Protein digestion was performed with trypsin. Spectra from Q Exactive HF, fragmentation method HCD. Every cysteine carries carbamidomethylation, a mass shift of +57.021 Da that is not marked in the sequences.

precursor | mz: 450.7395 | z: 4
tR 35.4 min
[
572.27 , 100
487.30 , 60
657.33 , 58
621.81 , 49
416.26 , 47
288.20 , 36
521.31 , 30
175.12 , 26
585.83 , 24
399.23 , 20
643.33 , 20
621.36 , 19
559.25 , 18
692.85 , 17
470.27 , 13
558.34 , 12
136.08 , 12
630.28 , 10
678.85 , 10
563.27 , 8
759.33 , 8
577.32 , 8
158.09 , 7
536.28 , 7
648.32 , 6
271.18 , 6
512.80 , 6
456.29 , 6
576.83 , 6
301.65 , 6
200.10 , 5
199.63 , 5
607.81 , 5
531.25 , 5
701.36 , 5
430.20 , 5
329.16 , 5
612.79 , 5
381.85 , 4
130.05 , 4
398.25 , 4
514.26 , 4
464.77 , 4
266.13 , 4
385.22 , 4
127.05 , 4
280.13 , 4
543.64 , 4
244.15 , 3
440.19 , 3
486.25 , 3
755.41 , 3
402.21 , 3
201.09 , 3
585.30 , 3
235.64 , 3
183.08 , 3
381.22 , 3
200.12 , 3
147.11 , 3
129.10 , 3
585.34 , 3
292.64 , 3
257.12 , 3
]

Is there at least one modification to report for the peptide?
No reportable modification.

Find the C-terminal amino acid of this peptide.
Arginine (R)

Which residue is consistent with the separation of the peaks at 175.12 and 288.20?
Observed 113.08, residue mass 113.08, matched to leucine or isoleucine (L/I).

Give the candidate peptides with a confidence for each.
GDRTEAELRDVAAQLR
Reliability: confident, 99%

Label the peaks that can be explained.
y1-NH3 (158.09); y1 (175.12); internal EA-H2O (183.08); internal AQ (200.10); y3-NH3²⁺ (200.12); internal EA (201.09); y4-NH3²⁺ (235.64); y4²⁺ (244.15); y2-NH3 (271.18); b5²⁺ (280.13); y2 (288.20); b3 (329.16); b10³⁺ (381.85); internal LRD (385.22); y3-H2O (398.25); y3-NH3 (399.23); a4 (402.21); y3 (416.26); b4 (430.20); y8²⁺ (464.77); y4-NH3 (470.27); y4 (487.30); y9-NH3²⁺ (512.80); internal ELRD (514.26); y9²⁺ (521.31); a5 (531.25); y5 (558.34); b5 (559.25); b10-H2O²⁺ (563.27); b10²⁺ (572.27); y10-H2O²⁺ (576.83); y10-NH3²⁺ (577.32); y10²⁺ (585.83); y11²⁺ (621.36); b11²⁺ (621.81); b6 (630.28); b12-H2O²⁺ (648.32); b12²⁺ (657.33); b13²⁺ (692.85); y7-NH3 (755.41); b7 (759.33)

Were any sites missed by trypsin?
2 altogether: after R3 and R9.

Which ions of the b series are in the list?
b3, b4, b5, b6, b7, b10, b11, b12 and b13.

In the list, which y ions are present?
y1, y2, y3, y4, y5, y8, y9, y10 and y11.